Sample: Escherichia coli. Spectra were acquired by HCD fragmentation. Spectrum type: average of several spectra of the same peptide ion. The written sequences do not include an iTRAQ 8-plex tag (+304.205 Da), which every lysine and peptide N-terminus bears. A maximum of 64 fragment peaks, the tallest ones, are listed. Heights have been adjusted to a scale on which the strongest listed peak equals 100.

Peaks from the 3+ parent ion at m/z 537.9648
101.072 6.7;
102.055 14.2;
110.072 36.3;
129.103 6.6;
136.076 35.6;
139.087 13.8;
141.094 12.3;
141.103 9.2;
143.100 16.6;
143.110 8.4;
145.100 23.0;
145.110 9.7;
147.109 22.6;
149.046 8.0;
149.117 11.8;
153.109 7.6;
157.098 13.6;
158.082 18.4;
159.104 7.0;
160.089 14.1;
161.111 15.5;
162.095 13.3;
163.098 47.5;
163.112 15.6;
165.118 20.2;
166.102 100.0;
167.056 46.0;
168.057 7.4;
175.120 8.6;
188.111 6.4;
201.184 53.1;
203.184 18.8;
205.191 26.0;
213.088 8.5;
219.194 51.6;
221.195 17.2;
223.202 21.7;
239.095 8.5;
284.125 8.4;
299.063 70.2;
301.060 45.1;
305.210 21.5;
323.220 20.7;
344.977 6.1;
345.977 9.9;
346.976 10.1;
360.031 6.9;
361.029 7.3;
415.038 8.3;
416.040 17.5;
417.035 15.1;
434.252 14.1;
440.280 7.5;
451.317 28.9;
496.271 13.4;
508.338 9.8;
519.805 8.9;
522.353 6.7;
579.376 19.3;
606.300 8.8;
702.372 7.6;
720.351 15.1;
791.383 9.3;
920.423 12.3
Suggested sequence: EGN(+0.98)NAELGAK
Chance of being right: 0.80
Competing matches: EGNN(+0.98)AELGAK - 0.10
From protein: Succinate--CoA ligase [ADP-forming] subunit beta (sucC, P0A836)
Position in protein: 350-359
Taxon: Escherichia coli
Assignments (first sequence):
101.072 6.7 (?);
102.055 14.2 (immonium E);
110.072 36.3 (?);
129.103 6.6 (?);
136.076 35.6 (?);
139.087 13.8 (?);
141.094 12.3 (?);
141.103 9.2 (?);
143.100 16.6 (?);
143.110 8.4 (?);
145.100 23.0 (?);
145.110 9.7 (?);
147.109 22.6 (?);
149.046 8.0 (?);
149.117 11.8 (?);
153.109 7.6 (?);
157.098 13.6 (?);
158.082 18.4 (?);
159.104 7.0 (?);
160.089 14.1 (?);
161.111 15.5 (?);
162.095 13.3 (?);
163.098 47.5 (?);
163.112 15.6 (?);
165.118 20.2 (?);
166.102 100.0 (?);
167.056 46.0 (?);
168.057 7.4 (?);
175.120 8.6 (?);
188.111 6.4 (?);
201.184 53.1 (?);
203.184 18.8 (?);
205.191 26.0 (?);
213.088 8.5 (?);
219.194 51.6 (?);
221.195 17.2 (?);
223.202 21.7 (?);
239.095 8.5 (?);
284.125 8.4 (?);
299.063 70.2 (?);
301.060 45.1 (?);
305.210 21.5 (cleaved tag);
323.220 20.7 (?);
344.977 6.1 (?);
345.977 9.9 (?);
346.976 10.1 (?);
360.031 6.9 (?);
361.029 7.3 (?);
415.038 8.3 (?);
416.040 17.5 (?);
417.035 15.1 (?);
434.252 14.1 (b1);
440.280 7.5 (?);
451.317 28.9 (y1);
496.271 13.4 (?);
508.338 9.8 (?);
519.805 8.9 (?);
522.353 6.7 (y2);
579.376 19.3 (y3);
606.300 8.8 (b3);
702.372 7.6 (?);
720.351 15.1 (b4);
791.383 9.3 (b5);
920.423 12.3 (b6)